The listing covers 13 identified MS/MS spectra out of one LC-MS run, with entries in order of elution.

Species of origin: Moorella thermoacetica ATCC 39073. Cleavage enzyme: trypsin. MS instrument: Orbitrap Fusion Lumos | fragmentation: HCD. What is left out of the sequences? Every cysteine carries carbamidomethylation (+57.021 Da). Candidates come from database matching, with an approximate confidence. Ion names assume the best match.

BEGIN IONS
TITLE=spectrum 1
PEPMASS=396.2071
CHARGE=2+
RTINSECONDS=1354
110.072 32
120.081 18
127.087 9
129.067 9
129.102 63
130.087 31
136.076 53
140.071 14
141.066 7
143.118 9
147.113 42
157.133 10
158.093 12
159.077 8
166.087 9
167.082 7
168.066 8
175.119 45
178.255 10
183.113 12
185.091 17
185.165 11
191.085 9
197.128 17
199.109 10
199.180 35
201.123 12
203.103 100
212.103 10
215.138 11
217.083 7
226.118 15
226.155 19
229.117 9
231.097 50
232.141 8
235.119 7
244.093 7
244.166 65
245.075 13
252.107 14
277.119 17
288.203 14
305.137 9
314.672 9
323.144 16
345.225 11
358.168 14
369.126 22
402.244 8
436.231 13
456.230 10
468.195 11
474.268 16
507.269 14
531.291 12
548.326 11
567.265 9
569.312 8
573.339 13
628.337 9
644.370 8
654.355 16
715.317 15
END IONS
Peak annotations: 158.093 y1-NH3 | 175.119 y1 | 191.085 a2 | 232.141 y2 | 345.225 y3 | 474.268 y4 | 573.339 y5 | 644.370 y6
Candidate: M(ox)AVELGR - 90%
Modifications: oxidation on M1; Residues the ladder does not order: none

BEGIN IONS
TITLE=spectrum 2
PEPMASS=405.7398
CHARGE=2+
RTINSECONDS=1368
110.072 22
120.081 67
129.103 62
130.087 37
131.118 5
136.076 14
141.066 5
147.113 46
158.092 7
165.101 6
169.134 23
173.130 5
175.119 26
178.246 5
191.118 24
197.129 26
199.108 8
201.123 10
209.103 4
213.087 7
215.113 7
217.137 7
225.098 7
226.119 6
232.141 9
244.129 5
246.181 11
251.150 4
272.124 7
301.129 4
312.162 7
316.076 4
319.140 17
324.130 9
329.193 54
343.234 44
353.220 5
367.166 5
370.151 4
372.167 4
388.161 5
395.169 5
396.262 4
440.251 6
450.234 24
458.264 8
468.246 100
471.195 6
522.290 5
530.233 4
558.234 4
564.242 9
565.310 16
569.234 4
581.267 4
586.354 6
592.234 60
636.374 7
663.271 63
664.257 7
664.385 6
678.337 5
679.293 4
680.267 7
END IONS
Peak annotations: 129.103 y1-H2O | 130.087 y1-NH3 | 147.113 y1 | 197.129 a2 | 246.181 y2 | 343.234 y3 | 353.220 b3 | 440.251 y4-H2O | 450.234 b4-H2O | 458.264 y4 | 468.246 b4 | 586.354 y5
Candidate: (pyro)-QIKDPVK - 99%
Modifications: cyclisation to pyroglutamate on the N-terminus; Residues the ladder does not order: Q1-I2

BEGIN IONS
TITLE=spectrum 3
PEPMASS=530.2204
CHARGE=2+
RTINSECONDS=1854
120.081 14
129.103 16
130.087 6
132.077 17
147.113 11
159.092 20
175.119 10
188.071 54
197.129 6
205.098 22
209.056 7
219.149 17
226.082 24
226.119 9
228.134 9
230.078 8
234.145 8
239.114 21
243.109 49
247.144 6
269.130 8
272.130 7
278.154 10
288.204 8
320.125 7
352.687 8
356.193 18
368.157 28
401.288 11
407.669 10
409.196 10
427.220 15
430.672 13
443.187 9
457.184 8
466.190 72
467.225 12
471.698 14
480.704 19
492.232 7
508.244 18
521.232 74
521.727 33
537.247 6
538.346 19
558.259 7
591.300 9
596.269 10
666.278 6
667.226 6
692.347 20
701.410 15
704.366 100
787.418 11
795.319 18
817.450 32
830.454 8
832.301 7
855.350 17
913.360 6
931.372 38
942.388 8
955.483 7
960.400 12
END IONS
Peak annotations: 159.092 Imm-W | 205.098 y1 | 239.114 b2 | 320.125 y2 | 368.157 b3 | 467.225 b4 | 596.269 b5 | 855.350 b8
Candidate: THEVESGDW - 90%
Modifications: none; Residues the ladder does not order: T1-H2, S6-G7

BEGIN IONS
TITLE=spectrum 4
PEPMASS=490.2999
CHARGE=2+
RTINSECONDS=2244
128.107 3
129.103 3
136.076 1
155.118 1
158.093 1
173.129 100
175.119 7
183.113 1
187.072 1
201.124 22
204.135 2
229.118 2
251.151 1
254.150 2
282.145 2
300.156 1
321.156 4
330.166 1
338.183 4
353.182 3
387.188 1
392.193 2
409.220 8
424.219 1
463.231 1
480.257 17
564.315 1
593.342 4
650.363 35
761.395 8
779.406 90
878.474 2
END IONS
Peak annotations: 129.103 y1-H2O | 204.135 y2 | 251.151 b2 | 564.315 b5
Candidate: HLEIALVGK - 90%
Modifications: none; Residues the ladder does not order: H1-L2, E3-A5, L6-V7, G8-K9
Likely interfering peptide: TVEGLAAYR (2+), giving 175.119 y1 | 201.124 b2 | 330.166 b3 | 338.183 y2 | 387.188 b4 | 409.220 y3 | 480.257 y4 | 593.342 y5 | 650.363 y6 | 779.406 y7 | 878.474 y8

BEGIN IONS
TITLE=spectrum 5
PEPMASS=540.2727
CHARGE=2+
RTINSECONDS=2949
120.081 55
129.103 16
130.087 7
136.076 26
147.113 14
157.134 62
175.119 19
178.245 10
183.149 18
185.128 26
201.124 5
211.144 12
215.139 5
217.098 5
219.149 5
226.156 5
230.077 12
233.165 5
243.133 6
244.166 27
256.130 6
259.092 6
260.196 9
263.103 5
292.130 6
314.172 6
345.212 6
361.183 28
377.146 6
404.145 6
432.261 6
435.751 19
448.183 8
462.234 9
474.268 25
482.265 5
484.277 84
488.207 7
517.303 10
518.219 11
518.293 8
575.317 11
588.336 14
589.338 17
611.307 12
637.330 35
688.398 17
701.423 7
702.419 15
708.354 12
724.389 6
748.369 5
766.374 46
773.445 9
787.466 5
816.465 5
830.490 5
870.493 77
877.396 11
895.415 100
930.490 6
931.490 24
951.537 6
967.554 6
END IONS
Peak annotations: 136.076 Imm-Y | 157.134 a2 | 175.119 y1 | 185.128 b2 | 314.172 b3 | 361.183 y3 | 474.268 y4 | 637.330 y5 | 748.369 y6-H2O | 766.374 y6 | 895.415 y7
Candidate: ALEEYLGER - 99%
Modifications: none; Residues the ladder does not order: A1-L2, G7-E8
Likely interfering peptide: AGYVLITADR (2+), giving 292.130 b3 | 462.234 y4 | 575.317 y5 | 688.398 y6 | 787.466 y7

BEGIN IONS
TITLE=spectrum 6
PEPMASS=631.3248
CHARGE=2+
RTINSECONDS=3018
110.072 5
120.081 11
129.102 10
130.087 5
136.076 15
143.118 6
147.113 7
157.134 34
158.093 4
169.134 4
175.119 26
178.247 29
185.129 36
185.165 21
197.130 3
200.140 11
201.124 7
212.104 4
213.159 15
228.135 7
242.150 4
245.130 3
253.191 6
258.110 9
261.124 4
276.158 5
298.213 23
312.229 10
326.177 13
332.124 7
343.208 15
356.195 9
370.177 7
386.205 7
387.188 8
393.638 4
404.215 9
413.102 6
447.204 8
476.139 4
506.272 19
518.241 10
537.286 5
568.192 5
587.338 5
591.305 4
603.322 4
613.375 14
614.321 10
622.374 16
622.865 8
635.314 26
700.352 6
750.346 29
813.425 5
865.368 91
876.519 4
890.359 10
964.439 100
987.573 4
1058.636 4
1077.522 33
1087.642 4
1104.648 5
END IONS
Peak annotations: 136.076 Imm-Y | 157.134 a2 | 158.093 y1-NH3 | 175.119 y1 | 185.129 b2 | 185.165 int. IV-CO | 213.159 int. IV | 261.124 int. YP | 298.213 b3 | 343.208 y3 | 506.272 y4 | 635.314 y5 | 750.346 y6 | 865.368 y7 | 964.439 y8 | 1077.522 y9
Candidate: ALIVDDEYPAR - 99%
Modifications: none; Residues the ladder does not order: A1-L2, P9-A10

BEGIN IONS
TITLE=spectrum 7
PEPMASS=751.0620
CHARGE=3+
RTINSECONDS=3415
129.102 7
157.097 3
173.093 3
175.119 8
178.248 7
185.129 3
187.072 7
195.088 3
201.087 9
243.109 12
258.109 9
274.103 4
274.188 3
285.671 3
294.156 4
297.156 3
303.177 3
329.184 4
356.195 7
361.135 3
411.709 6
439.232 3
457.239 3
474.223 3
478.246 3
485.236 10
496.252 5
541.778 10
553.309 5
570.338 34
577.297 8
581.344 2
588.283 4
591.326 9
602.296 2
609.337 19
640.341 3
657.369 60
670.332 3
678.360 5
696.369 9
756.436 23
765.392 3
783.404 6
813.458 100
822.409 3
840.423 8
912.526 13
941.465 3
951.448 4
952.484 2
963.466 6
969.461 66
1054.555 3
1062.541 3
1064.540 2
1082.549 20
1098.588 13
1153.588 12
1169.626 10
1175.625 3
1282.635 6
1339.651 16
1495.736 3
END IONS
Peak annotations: 129.102 int. GV-CO | 157.097 int. GV | 173.093 int. AE-CO | 175.119 y1 | 185.129 int. IA | 187.072 int. GE | 195.088 b2 | 201.087 int. AE | 258.109 int. AEG | 274.103 int. SGE | 274.188 y2 | 285.671 y5^2 | 294.156 b3 | 297.156 int. PAQ | 361.135 int. SSGE | 411.709 b9-H2O^2 | 478.246 b5-H2O | 485.236 b10^2 | 496.252 b5 | 541.778 b11^2 | 553.309 y5-NH3 | 570.338 y5 | 577.297 b12^2 | 581.344 a6 | 591.326 b6-H2O | 609.337 b6 | 640.341 y6-NH3 | 657.369 y6 | 670.332 b14^2 | 678.360 b7-H2O | 696.369 b7 | 756.436 y7 | 765.392 b8-H2O | 783.404 b8 | 813.458 y8 | 822.409 b9-H2O | 840.423 b9 | 912.526 y9 | 941.465 a10 | 951.448 b10-H2O | 969.461 b10 | 1054.555 a11 | 1064.540 b11-H2O | 1082.549 b11 | 1098.588 y11 | 1153.588 b12 | 1169.626 y12 | 1282.635 b13 | 1339.651 b14 | 1495.736 b16
Candidate: HGVTTISSGEIAEGVGVSPAQVR - 99%
Modifications: none; Residues the ladder does not order: H1-G2, P19-Q21

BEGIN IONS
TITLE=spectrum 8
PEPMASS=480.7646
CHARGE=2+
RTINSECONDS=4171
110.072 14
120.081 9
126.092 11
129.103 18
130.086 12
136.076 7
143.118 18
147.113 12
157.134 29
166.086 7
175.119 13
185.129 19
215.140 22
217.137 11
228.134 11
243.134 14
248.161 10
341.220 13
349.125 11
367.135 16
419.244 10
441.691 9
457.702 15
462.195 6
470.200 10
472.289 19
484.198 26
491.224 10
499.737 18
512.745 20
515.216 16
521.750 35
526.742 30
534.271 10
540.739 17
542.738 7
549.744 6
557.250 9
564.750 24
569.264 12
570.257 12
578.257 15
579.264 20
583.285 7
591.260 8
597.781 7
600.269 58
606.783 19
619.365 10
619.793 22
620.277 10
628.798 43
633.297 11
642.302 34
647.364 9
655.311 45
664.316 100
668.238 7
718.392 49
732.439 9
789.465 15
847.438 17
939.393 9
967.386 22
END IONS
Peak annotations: 175.119 y1 | 215.140 a2 | 243.134 b2 | 419.244 y3 | 534.271 y4 | 718.392 y6 | 847.438 y7
Candidate: LEALDLMR - 90%
Modifications: none; Residues the ladder does not order: A3-L4, L6-M7

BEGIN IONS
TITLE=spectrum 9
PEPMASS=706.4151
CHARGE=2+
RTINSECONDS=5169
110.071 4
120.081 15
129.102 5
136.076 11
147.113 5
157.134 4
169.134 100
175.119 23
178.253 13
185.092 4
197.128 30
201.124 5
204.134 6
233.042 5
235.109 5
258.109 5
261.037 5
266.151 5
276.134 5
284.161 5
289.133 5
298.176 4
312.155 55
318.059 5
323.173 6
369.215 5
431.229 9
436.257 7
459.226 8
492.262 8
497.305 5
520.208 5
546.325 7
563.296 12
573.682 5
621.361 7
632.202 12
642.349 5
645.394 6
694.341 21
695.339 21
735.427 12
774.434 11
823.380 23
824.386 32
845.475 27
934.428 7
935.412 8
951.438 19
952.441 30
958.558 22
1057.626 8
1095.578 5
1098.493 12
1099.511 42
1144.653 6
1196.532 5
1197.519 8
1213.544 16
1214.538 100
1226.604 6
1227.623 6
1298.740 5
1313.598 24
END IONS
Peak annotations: 129.102 y1-H2O | 147.113 y1 | 204.134 y2 | 436.257 b5-H2O | 546.325 y5 | 621.361 y12^2 | 645.394 y6 | 774.434 y7 | 845.475 y8 | 958.558 y9 | 1057.626 y10 | 1144.653 y11 | 1298.740 y13
Candidate: IGPSVLAEVTQIGK - 90%
Modifications: none; Residues the ladder does not order: T10-I12

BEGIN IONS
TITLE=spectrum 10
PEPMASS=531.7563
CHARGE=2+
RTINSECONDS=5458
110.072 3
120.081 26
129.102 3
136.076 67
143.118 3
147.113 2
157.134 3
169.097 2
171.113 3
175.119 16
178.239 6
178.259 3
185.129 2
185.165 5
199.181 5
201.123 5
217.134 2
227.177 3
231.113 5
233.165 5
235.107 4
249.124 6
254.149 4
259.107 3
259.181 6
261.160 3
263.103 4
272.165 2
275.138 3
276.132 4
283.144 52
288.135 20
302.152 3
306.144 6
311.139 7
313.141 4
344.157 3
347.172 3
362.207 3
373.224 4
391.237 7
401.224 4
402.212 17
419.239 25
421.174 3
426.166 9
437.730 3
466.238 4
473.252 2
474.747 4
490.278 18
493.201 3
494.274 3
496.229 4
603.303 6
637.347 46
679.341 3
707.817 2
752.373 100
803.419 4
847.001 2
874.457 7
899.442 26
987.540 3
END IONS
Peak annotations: 120.081 Imm-F | 136.076 Imm-Y | 169.097 int. AP | 175.119 y1 | 235.107 int. FD-CO | 263.103 int. FD | 283.144 a2 | 311.139 b2 | 402.212 y3-NH3 | 419.239 y3 | 426.166 b3 | 473.252 y4-NH3 | 490.278 y4 | 637.347 y5 | 752.373 y6 | 899.442 y7
Candidate: YFDFAPFR - 99%
Modifications: none; Residues the ladder does not order: P6-F7
Likely interfering peptide: EFDLVIASIHSGFR (3+), giving 466.238 y4 | 603.303 y5 | 803.419 y7 | 874.457 y8 | 987.540 y9

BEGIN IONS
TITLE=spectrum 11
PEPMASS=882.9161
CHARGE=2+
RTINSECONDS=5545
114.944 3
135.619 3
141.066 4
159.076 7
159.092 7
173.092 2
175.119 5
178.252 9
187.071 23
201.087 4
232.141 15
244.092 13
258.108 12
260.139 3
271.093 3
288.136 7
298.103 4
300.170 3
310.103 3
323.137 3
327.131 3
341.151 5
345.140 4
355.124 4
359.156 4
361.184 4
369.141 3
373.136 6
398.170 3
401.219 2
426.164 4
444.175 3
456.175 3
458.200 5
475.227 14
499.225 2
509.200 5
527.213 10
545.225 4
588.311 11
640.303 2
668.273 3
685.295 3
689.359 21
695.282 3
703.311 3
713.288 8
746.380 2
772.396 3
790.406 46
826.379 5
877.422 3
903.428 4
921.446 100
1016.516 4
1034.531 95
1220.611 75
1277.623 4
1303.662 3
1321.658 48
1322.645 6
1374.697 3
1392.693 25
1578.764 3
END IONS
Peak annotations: 159.076 a2 | 159.092 Imm-W | 173.092 int. AT | 175.119 y1 | 187.071 b2 | 201.087 int. EA | 232.141 y2 | 244.092 b3 | 258.108 int. GEA | 260.139 int. TW-CO | 288.136 int. TW | 300.170 int. WL | 345.140 a4 | 355.124 b4-H2O | 359.156 int. GEAT | 361.184 y3 | 373.136 b4 | 401.219 int. TWL | 426.164 b5-H2O | 444.175 b5 | 458.200 y4-NH3 | 475.227 y4 | 527.213 b6-H2O | 545.225 b6 | 588.311 y5 | 689.359 y6 | 713.288 b7-H2O | 772.396 y7-H2O | 790.406 y7 | 826.379 b8-H2O | 903.428 y8-H2O | 921.446 y8 | 1016.516 y9-H2O | 1034.531 y9 | 1220.611 y10 | 1321.658 y11 | 1374.697 y12-H2O | 1392.693 y12 | 1578.764 y14
Candidate: GEGEATWLMTTINEGR - 99%
Modifications: none; Residues the ladder does not order: G1-E2

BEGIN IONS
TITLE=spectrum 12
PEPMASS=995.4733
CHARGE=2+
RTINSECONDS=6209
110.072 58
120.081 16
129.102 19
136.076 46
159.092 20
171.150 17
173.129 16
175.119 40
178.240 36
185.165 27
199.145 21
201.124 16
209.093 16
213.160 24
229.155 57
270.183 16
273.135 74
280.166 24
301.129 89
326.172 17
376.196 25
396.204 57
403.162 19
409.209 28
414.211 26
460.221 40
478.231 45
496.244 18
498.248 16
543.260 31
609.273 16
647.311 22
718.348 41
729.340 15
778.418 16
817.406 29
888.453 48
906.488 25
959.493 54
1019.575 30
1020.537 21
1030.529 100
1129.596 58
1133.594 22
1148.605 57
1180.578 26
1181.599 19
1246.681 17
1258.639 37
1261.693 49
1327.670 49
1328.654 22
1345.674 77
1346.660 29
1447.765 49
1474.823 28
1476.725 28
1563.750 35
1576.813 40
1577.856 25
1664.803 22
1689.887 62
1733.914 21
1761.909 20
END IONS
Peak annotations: 175.119 y1 | 209.093 b2-H2O | 326.172 b3 | 376.196 y4 | 409.209 b4-H2O | 496.244 b5-H2O | 647.311 y7 | 718.348 y8 | 888.453 y10 | 959.493 y11 | 1030.529 y12 | 1129.596 y13 | 1258.639 y14 | 1327.670 y15-H2O | 1328.654 y15-NH3 | 1345.674 y15 | 1476.725 y16 | 1563.750 y17 | 1664.803 y18
Candidate: EPVTSMSEVAAAVAAAESGGR - 90%
Modifications: none; Residues the ladder does not order: E1-V3, A12-V13, A15-E17, S18-G20

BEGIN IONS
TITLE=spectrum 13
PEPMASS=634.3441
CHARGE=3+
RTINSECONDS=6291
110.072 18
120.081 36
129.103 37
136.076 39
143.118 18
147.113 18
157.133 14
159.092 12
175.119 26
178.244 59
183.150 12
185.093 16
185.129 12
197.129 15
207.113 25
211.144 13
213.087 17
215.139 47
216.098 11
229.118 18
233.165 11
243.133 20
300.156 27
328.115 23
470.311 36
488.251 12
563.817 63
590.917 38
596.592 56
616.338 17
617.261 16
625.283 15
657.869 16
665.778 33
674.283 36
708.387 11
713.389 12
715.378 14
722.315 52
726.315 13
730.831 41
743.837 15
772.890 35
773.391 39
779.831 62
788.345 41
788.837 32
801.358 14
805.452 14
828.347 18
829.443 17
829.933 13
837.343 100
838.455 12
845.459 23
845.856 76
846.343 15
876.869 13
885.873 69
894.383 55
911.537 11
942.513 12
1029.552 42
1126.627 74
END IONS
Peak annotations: 110.072 Imm-H | 120.081 Imm-F | 129.103 y1-H2O | 147.113 y1 | 216.098 b3 | 563.817 y10^2 | 708.387 y6 | 713.389 y13^2 | 845.459 y7 | 1126.627 y10
Candidate: GASFLDALPALHTVVFDK - 90%
Modifications: none; Residues the ladder does not order: G1-S3, F4-L5, D6-L8, P9-L11, T13-D17